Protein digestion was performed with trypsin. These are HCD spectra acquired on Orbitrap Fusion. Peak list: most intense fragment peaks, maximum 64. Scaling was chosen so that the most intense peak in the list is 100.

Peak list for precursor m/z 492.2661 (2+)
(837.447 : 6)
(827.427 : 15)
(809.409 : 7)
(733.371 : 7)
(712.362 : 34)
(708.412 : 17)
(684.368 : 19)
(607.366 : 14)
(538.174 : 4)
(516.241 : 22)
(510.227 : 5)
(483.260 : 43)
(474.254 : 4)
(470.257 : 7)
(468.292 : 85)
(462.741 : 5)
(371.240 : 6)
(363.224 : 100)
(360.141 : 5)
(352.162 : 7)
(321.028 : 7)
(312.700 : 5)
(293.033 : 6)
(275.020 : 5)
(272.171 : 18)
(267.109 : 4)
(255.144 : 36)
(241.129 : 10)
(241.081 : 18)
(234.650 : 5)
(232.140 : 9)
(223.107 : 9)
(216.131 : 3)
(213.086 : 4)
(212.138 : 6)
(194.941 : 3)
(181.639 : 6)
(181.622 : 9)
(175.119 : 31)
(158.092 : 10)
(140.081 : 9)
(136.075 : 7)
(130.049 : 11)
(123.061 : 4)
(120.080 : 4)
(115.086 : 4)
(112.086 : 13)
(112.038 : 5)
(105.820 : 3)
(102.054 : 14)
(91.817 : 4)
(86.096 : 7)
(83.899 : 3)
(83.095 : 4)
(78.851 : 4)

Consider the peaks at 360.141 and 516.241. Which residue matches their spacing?
The gap is 156.100, which matches arginine (R), residue mass 156.101.

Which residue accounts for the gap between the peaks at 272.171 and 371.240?
With a residue mass of 99.068, valine (V) matches the gap of 99.069.

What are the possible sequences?
[+42.0106]-SETRPVPR
Certainty: almost certain

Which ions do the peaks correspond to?
a1 (102.05), immonium R-NH3 (112.09), b1 (130.05), y1-NH3 (158.09), y1 (175.12), y4++ (234.65), b2-H2O (241.08), y2-NH3 (255.14), y2 (272.17), y5++ (312.70), b3 (360.14), y6++ (363.22), y3 (371.24), y4 (468.29), p-H2O++ (483.26), b4 (516.24), y5-NH3 (607.37), a6 (684.37), y6-NH3 (708.41), b6 (712.36), b7 (809.41)

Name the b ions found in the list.
b1, b3, b4, b6 and b7.

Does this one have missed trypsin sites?
None.

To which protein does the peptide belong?
At1g05205 (At1g05205, Q8LG56), residues 2 to 9.

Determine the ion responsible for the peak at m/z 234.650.
The peak at m/z 234.650 comes from y4++, that is, the last 4 residues (PVPR), charge 2+.